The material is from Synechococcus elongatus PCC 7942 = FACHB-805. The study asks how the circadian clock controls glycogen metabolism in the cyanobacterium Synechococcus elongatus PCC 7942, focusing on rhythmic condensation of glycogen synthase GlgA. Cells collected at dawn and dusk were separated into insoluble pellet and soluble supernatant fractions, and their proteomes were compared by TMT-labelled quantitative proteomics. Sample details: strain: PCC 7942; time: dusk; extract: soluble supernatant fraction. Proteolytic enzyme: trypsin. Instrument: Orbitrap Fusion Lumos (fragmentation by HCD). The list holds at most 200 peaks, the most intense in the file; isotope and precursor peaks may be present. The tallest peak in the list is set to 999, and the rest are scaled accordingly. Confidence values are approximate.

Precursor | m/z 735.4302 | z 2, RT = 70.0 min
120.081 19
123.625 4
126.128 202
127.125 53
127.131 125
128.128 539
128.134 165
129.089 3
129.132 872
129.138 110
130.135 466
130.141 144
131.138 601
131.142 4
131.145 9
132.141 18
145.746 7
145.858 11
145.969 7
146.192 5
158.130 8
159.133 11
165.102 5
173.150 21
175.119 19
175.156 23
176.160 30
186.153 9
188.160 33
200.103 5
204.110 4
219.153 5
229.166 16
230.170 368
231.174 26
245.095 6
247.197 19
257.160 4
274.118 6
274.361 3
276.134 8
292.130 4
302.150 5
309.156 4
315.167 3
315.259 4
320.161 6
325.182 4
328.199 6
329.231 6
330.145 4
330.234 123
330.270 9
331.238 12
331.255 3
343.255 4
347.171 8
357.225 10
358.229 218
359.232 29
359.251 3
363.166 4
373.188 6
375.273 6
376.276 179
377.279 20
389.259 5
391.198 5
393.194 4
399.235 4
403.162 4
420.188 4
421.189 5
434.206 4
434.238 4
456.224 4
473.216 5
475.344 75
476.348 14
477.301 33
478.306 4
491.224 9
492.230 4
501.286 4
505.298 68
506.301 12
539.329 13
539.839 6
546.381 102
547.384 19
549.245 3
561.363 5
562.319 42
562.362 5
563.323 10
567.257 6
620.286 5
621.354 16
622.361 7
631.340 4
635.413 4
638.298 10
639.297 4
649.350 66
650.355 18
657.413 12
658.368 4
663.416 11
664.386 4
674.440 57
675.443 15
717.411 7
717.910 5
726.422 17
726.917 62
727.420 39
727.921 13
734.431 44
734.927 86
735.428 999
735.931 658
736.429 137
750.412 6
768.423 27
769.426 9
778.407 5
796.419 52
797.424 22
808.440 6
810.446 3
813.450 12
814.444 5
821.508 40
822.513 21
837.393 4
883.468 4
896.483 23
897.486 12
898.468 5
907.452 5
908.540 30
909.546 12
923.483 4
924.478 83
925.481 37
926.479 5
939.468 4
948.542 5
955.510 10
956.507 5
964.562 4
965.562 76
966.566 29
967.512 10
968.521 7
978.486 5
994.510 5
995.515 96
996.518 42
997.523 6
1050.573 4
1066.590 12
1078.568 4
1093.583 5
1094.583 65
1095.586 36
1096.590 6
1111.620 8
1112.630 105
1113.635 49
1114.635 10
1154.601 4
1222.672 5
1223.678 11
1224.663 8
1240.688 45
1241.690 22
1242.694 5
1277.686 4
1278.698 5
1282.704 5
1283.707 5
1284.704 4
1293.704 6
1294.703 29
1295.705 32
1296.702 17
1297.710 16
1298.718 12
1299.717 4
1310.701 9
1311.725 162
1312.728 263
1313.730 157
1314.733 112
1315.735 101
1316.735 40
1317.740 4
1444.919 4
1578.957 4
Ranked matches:
#1 [+229.1629]-QFGSFQAVK[+229.1629] | confident
Modified residues: a TMT 6/10/11-plex tag on the N-terminus and a TMT 6/10/11-plex tag on K9
Monoisotopic mass: 1468.8444 Da
Precursor error: +1.0 ppm
Cleavages seen: 8 of 8
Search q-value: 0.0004
Protein: Sulfate/thiosulfate import ATP-binding protein CysA (cysA, P14788)
Residues: 17-25
Measured neutral mass: 1468.846 Da
Order not shown by the fragments: none
Annotated peaks:
120.081 → imm(F)
126.128 → reporter ion
127.125 → reporter ion
127.131 → reporter ion
128.128 → reporter ion
128.134 → reporter ion
129.132 → reporter ion
129.138 → reporter ion
130.135 → reporter ion
130.141 → reporter ion
131.138 → reporter ion
131.142 → reporter ion
131.145 → reporter ion
132.141 → reporter ion M+1
200.103 → QA internal
230.170 → cleaved tag
231.174 → cleaved tag M+1
274.118 → FGS-H2O internal
276.134 → FQ internal
292.130 → FGS internal
330.234 → a1
331.238 → a1 M+1
347.171 → FQA internal
358.229 → b1
359.232 → b1 M+1
359.251 → y1-NH3
363.166 → SFQ internal
376.276 → y1
377.279 → y1 M+1
420.188 → GSFQ internal
434.206 → SFQA internal
475.344 → y2
476.348 → y2 M+1
477.301 → a2
478.306 → a2 M+1
505.298 → b2
506.301 → b2 M+1
546.381 → y3
547.384 → y3 M+1
562.319 → b3
563.323 → b3 M+1
621.354 → a4
622.361 → a4 M+1
631.340 → b4-H2O
649.350 → b4
650.355 → b4 M+1
657.413 → y4-NH3
674.440 → y4
675.443 → y4 M+1
726.422 → precursor-H2O++
726.917 → precursor-NH3++
727.420 → precursor-NH3++ M+1
727.921 → precursor-NH3++ M+2
735.428 → precursor++
735.931 → precursor++ M+1
736.429 → precursor++ M+2
768.423 → a5
769.426 → a5 M+1
778.407 → b5-H2O
796.419 → b5
797.424 → b5 M+1
821.508 → y5
822.513 → y5 M+1
896.483 → a6
897.486 → a6 M+1
907.452 → b6-NH3
908.540 → y6
909.546 → y6 M+1
924.478 → b6
925.481 → b6 M+1
926.479 → b6 M+2
948.542 → y7-NH3
965.562 → y7
966.566 → y7 M+1
967.512 → a7
968.521 → a7 M+1
978.486 → b7-NH3
995.515 → b7
996.518 → b7 M+1
997.523 → b7 M+2
1066.590 → a8
1094.583 → b8
1095.586 → b8 M+1
1096.590 → b8 M+2
1112.630 → y8
1113.635 → y8 M+1
1114.635 → y8 M+2